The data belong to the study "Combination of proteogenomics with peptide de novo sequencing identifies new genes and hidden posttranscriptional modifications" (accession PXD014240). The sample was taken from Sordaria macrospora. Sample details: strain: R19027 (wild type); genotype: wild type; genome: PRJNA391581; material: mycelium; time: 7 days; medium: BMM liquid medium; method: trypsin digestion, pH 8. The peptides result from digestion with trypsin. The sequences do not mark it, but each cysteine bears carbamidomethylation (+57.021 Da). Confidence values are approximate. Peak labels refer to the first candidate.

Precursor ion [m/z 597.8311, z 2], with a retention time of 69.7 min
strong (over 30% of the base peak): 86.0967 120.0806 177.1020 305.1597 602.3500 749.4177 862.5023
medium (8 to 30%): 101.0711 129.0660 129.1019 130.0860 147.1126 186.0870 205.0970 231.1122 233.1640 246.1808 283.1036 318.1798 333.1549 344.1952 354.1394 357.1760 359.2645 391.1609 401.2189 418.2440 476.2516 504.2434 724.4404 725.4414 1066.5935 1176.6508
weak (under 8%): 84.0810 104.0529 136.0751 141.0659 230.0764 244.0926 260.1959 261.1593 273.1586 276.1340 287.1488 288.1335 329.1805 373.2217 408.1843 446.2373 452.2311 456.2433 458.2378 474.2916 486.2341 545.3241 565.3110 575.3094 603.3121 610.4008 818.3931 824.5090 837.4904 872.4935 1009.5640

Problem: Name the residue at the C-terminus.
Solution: K = lysine.

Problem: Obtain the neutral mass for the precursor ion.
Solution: 1193.648 Da, i.e. (m/z − 1.00728) × 2.

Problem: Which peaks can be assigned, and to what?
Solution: 749.4177 = y7, 120.0806 = immonium F, 862.5023 = y8, 602.3500 = y6, 86.0967 = immonium L/I, 305.1597 = a4, 177.1020 = internal GF-CO, 186.0870 = b3, 147.1126 = y1, 418.2440 = a5, 333.1549 = b4, 101.0711 = a2, 205.0970 = internal GF, 129.0660 = b2, 233.1640 = internal FL-CO, 246.1808 = y2, 359.2645 = y3, 391.1609 = internal FGAD, 129.1019 = y1-H2O, 130.0860 = y1-NH3, 357.1760 = internal GADI, 318.1798 = internal GFL, 1066.5935 = y10, 261.1593 = internal FL, 84.0810 = immonium K-NH3, 474.2916 = y4, 446.2373 = b5, 1009.5640 = y9, 276.1340 = internal AGF, 545.3241 = y5, 244.0926 = internal GAD

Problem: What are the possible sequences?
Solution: GAGFLFGADIVK - very strong, 99%

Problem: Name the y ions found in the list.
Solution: y1, y2, y3, y4, y5, y6, y7, y8, y9 and y10.